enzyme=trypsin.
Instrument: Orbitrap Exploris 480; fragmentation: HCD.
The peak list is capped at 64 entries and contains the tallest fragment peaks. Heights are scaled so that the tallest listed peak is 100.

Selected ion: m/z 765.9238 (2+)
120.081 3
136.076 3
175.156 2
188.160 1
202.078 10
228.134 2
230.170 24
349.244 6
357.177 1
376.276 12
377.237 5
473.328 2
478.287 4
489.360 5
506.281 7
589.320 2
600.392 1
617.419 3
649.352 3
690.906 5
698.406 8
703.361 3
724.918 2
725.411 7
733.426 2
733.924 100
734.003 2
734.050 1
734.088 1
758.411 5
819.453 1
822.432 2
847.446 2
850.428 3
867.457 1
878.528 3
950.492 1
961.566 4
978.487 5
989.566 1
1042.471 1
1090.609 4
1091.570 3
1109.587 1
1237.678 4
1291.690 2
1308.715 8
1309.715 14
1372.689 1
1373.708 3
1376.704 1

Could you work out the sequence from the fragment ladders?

Precursor m/z 765.9238, charge 2+, neutral mass 1529.833 Da.

For the y series, read from the C-terminus and start from water plus a proton (19.018):
y1 376.276: +357.258 = K(+229.16)
y2 489.360: +113.084 = L/I
y3 617.419: +128.059 = Q
y5 878.528: +261.109 = perhaps F + N (order unknown)
What remains between the final y ion and the whole peptide (MH+)? 652.31 = residues left unassigned

The b series goes from the N-terminus, and its starting value is a proton (1.007):
b1 377.237: +376.230 = F with the terminal +229.16
b2 506.281: +129.044 = E

The complement of y 878.528 lies 147.04 from b 506.281: M(+15.99)

So far the sequence reads [+229.1629]-FEM[+15.9949]<261.109>QLK[+229.1629], with masses in place of the unread parts. Mass does not tell L from I, so L stands for either.

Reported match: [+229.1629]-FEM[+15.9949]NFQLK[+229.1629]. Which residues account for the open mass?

The gap of 261.109 is NF, calculated 261.111.
Calculated mass 1529.832 Da; observed 1529.833 Da.

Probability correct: 99%
Identified fragments: 733.924 = prec-CH4SO(2+) | 230.170 = tag ion | 376.276 = y1 | 506.281 = b2 | 349.244 = a1 | 978.487 = b6-CH4SO | 377.237 = b1 | 489.360 = y2 | 961.566 = y6-CH4SO | 1090.609 = y7-CH4SO | 478.287 = a2 | 878.528 = y5 | 1091.570 = b7-CH4SO | 617.419 = y3 | 850.428 = b5-CH4SO | 703.361 = b4-CH4SO | 120.081 = imm(F) | 589.320 = b3-CH4SO | 600.392 = y3-NH3